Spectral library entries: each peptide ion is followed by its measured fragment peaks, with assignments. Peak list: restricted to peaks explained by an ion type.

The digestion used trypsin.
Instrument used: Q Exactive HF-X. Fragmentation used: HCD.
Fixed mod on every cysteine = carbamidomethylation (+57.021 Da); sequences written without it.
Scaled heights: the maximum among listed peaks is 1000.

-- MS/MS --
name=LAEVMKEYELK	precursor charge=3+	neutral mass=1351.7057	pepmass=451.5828
| m/e | intensity | label |
| :--- | :--- | :--- |
| 102.057 | 215 | Imm-E |
| 104.055 | 203 | Imm-M |
| 129.104 | 1000 | y(1)-H2O |
| 130.088 | 429 | y(1)-NH3 |
| 130.106 | 63 | y(1)-H2O 13C |
| 136.077 | 139 | Imm-Y |
| 147.115 | 809 | y(1) |
| 157.136 | 667 | a(2) |
| 185.132 | 326 | b(2) |
| 242.190 | 100 | y(2)-H2O |
| 260.200 | 696 | y(2) |
| 371.233 | 79 | y(3)-H2O |
| 389.248 | 56 | y(3) |
| 405.228 | 73 | y(6)^2 |
| 470.750 | 144 | y(7)^2 |
| 520.286 | 235 | y(8)^2 |
| 575.802 | 231 | y(9)-H2O^2 |
| 584.809 | 252 | y(9)^2 |
| 620.326 | 607 | y(10)^2 |
| 663.345 | 96 | y(5)-H2O |
| 681.360 | 238 | y(5) |
| 809.452 | 272 | y(6) |
| 940.494 | 363 | y(7) |
| 1039.560 | 119 | y(8) |
Conf.: 99%

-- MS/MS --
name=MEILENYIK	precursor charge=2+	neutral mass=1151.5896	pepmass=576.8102
| m/e | intensity | label |
| :--- | :--- | :--- |
| 102.057 | 51 | Imm-E |
| 104.055 | 479 | Imm-M |
| 129.104 | 124 | y(1)-H2O |
| 130.088 | 85 | y(1)-NH3 |
| 136.078 | 99 | Imm-Y |
| 147.115 | 156 | y(1) |
| 199.184 | 102 | internal-IL-CO |
| 215.142 | 91 | internal-EI-CO |
| 227.179 | 64 | internal-IL |
| 233.099 | 755 | a(2) |
| 243.083 | 24 | b(2)-H2O |
| 243.138 | 65 | internal-EI |
| 244.096 | 69 | internal-EN |
| 250.123 | 34 | internal-NY-CO |
| 260.201 | 80 | y(2) |
| 261.094 | 1000 | b(2) |
| 278.118 | 46 | internal-NY |
| 356.223 | 32 | internal-EIL |
| 357.181 | 89 | internal-LEN |
| 374.179 | 152 | b(3) |
| 389.150 | 35 | internal-ENY-H2O |
| 391.203 | 58 | internal-NYI |
| 407.160 | 78 | internal-ENY |
| 423.267 | 87 | y(3) |
| 520.244 | 129 | internal-LENY |
| 537.311 | 165 | y(4) |
| 588.312 | 37 | a(5) |
| 616.306 | 46 | b(5) |
| 648.348 | 57 | y(5)-H2O |
| 666.355 | 262 | y(5) |
| 761.436 | 24 | y(6)-H2O |
| 779.441 | 498 | y(6) |
| 892.526 | 547 | y(7) |
| 1003.556 | 59 | y(8)-H2O |
| 1021.567 | 199 | y(8) |
Conf.: 99%